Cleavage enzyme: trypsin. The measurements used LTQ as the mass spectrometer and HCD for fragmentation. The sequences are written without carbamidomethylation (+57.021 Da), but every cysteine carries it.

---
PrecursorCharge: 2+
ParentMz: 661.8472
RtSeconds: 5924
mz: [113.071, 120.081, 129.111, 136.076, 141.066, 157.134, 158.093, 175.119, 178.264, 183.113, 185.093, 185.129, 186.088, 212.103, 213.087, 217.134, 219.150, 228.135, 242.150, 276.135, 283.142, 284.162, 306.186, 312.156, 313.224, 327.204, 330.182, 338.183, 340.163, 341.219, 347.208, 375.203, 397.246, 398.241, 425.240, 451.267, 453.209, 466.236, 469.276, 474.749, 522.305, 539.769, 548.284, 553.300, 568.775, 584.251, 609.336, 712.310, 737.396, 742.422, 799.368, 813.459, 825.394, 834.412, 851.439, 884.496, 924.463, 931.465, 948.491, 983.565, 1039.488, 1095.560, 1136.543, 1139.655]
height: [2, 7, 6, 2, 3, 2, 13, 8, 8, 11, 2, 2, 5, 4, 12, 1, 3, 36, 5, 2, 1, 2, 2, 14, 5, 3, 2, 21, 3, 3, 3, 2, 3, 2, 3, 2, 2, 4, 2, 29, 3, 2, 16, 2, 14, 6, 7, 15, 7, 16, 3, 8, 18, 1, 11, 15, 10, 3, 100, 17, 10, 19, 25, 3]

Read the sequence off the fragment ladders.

A precursor at m/z 661.8472 with charge 2+ means a neutral mass of 1321.680 Da.

In the y series, reading runs from the C-terminus and begins at water plus a proton (19.018):
y1 175.119: +156.101 = R
y2 338.183: +163.064 = Y
y3 451.267: +113.084 = L/I
y4 522.305: +71.038 = A
y5 609.336: +87.031 = S
y6 737.396: +128.060 = Q
y7 851.439: +114.043 = N
y8 948.491: +97.052 = P
y9 1095.560: +147.069 = F
What remains between the final y ion and the whole peptide (MH+)? 227.13 = a gap that fits A + R, or L/I + N, or Q + V (order open)

Series: b; read from: N-terminus; start: a proton (1.007):
b? 228.135: +227.128 = a gap that fits A + R, or L/I + N, or Q + V (order open)
b? 375.203: +147.068 = F

What the steps support is <gap 227.128>FPNQSALYR; they leave the rest open. L is written for L/I.

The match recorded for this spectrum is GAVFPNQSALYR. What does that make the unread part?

227.128: GAV, 227.127 by calculation
Total: 1321.678 Da calculated, 1321.680 Da from the precursor.

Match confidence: confident
Fragment ions: immonium F at 120.08, immonium Y at 136.08, int(AL-CO) at 157.13, y1-NH3 at 158.09, y1 at 175.12, int(AL) at 185.13, int(PN) at 212.10, b3 at 228.14, y2 at 338.18, int(PNQ) at 340.16, a4 at 347.21, b4 at 375.20, y3 at 451.27, y8-NH3++ at 466.24, y8++ at 474.75, y4 at 522.31, y9-NH3++ at 539.77, y9++ at 548.28, y5 at 609.34, y6 at 737.40, y7-NH3 at 834.41, y7 at 851.44, y8-NH3 at 931.47, y8 at 948.49, y9 at 1095.56
Another precursor seems to contribute: NAPDVIQMDYR (2+), giving b2 at 186.09, b3 at 283.14, y3 at 453.21, y4 at 584.25, y5 at 712.31, y6 at 825.39, y7 at 924.46, y8 at 1039.49, y9 at 1136.54